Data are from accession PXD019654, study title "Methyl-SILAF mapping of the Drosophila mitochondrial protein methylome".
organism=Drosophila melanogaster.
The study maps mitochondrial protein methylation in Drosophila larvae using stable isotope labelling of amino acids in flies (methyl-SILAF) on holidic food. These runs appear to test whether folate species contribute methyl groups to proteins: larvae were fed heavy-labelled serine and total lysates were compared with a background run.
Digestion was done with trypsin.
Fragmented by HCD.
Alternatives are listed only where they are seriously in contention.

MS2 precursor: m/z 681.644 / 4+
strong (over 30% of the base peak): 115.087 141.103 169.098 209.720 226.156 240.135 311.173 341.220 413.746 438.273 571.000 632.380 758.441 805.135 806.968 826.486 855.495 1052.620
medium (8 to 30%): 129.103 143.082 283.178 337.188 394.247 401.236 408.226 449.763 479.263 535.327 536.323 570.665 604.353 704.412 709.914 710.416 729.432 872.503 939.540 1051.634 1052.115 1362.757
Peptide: AAPAPAAAPKPAPPPPAAGAPKPPPPPPPK, probability 0.99
Chemical formula: C130H203N33O31 | Calculated monoisotopic mass: 2722.5323 Da | Explained intensity: 89% | Cleavages seen: 18 of 29 | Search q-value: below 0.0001 | Organism: Drosophila melanogaster | Measured neutral mass: 2722.547 Da
Fragment assignments: 169.098 int. AP, 226.156 y2-H2O, 141.103 int. AP-CO, 855.495 y18^2, 240.135 b3, 115.087 a2, 311.173 b4, 758.441 y16^2, 805.135 y26^3, 806.968 y17^2, 826.486 y8, 413.746 y8^2, 1052.620 y22^2 isotope, 632.380 y6, 571.000 y18^3 isotope, 438.273 y4, 341.220 y3, 129.103 y1-H2O, 1051.634 y10, 570.665 y18^3, 143.082 b2, 479.263 b6, 408.226 b5, 536.323 int. PAAAPK, 283.178 a4, 710.416 y15^2 isotope, 939.540 y20^2, 709.914 y15^2, 535.327 y5, 394.247 int. APKP, 337.188 int. APAP, 1052.115 y22^2, 729.432 y7